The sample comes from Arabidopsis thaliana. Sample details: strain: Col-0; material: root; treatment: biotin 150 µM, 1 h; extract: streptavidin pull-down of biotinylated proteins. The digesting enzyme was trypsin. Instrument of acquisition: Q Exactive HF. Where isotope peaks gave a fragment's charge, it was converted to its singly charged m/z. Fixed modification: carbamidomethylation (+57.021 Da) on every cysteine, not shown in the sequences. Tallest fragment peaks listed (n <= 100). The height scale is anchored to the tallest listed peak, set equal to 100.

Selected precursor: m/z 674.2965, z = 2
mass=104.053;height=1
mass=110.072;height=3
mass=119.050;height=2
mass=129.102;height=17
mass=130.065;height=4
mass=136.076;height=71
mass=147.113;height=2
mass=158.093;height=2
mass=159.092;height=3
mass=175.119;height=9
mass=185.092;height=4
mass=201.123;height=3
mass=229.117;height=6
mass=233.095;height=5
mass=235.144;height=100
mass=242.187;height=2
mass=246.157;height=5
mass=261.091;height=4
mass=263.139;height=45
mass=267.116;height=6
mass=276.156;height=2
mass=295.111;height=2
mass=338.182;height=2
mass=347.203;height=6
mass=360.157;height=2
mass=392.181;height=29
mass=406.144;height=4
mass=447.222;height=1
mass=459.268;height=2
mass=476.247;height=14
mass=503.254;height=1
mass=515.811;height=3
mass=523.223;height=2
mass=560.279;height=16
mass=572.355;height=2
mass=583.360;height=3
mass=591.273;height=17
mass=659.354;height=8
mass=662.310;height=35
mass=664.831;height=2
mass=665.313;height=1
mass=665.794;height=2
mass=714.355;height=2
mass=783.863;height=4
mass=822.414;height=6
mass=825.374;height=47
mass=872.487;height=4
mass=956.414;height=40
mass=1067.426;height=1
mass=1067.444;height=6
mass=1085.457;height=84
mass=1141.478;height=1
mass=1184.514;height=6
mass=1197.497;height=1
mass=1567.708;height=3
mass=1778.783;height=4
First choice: YVEMYADETAR
Estimated confidence: 99%
Mods: none
Explained intensity: 83%
Bond coverage: 10 of 10
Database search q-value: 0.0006
Observed mass: 1346.578 Da
Matched peaks: 235.144 -> a2 | 1085.457 -> y9 | 136.076 -> imm(Y) | 825.374 -> y7 | 263.139 -> b2 | 956.414 -> y8 | 662.310 -> y6 | 392.181 -> b3 | 591.273 -> y5 | 476.247 -> y4 | 175.119 -> y1 | 267.116 -> internal-MY-28 | 1184.514 -> y10 | 1067.444 -> y9-18 | 229.117 -> internal-VE | 347.203 -> y3 | 233.095 -> internal-EM-28 | 246.157 -> y2 | 261.091 -> internal-EM | 201.123 -> internal-VE-28 | 523.223 -> b4 | 360.157 -> internal-VEM | 295.111 -> internal-MY | 158.093 -> y1-17 | 104.053 -> imm(M)